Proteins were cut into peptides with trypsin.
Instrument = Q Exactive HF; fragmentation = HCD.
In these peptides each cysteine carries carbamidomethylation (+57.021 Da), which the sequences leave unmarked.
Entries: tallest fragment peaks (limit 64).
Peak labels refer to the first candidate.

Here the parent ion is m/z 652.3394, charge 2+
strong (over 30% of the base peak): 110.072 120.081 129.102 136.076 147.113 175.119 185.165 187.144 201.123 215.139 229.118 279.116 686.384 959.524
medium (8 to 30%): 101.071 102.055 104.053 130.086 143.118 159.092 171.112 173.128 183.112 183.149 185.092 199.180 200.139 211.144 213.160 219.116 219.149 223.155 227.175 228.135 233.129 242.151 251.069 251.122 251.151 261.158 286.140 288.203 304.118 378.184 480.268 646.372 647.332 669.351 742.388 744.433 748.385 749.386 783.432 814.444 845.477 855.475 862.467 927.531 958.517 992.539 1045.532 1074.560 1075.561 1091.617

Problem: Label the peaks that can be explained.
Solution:
mz,ion
101.071,Imm-Q
136.076,Imm-Y
175.119,y1
201.123,a2
229.118,b2
286.140,b3
742.388,y5
855.475,y6
1075.561,y8

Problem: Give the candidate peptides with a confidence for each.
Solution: DLGYLYLYQR
Est. probability: 98%
Could also be: nothing close
Likely co-fragmented peptide: MFVLQPVSDIR, charge 2, m/z 652.85; its peaks: b2 279.116, y2 288.203, b3 378.184, y6 686.384, y7 814.444, y8 927.531